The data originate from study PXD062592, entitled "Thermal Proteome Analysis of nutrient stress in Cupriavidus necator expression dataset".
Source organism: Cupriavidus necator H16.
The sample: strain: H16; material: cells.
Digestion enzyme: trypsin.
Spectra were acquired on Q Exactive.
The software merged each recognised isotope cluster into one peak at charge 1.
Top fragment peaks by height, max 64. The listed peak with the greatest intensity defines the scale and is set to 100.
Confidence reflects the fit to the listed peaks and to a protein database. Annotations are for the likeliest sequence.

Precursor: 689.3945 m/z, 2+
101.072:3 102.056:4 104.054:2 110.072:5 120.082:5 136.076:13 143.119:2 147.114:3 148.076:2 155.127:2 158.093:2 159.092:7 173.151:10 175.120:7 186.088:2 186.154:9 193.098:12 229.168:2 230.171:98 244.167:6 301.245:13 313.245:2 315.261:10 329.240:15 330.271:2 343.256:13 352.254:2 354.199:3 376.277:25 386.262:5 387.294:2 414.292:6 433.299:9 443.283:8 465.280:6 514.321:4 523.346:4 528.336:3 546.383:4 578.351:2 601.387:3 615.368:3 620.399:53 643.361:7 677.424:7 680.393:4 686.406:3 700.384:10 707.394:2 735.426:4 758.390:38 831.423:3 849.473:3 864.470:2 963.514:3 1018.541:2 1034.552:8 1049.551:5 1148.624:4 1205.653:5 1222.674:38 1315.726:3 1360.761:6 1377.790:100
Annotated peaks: 102.06 imm E | 120.08 imm F | 230.17 whole tag | 301.25 a1 | 329.24 b1 | 376.28 y1 | 443.28 b2 | 514.32 b3 | 523.35 y2 | 615.37 a4 | 620.40 y3 | 643.36 b4 | 680.39 prec-H2O^2+ | 735.43 y4 | 758.39 b5 | 864.47 y5 | 1049.55 y7 | 1377.79 prec
Putative IDs:
- [TMT6plex]-VNAEDPFK[TMT6plex]	99%
Modifications: a TMT 6/10/11-plex tag on the N-terminus and a TMT 6/10/11-plex tag on K8; Formula: C57[13C]8H102N12[15N]2O18; Theoretical neutral mass: 1376.7706 Da; Intensity explained: 60%; From protein: Biotin carboxylase (accC2, Q0K6X4); Position in protein: 339-346; Protein's organism: Cupriavidus necator; Order not fixed by the main ion series: none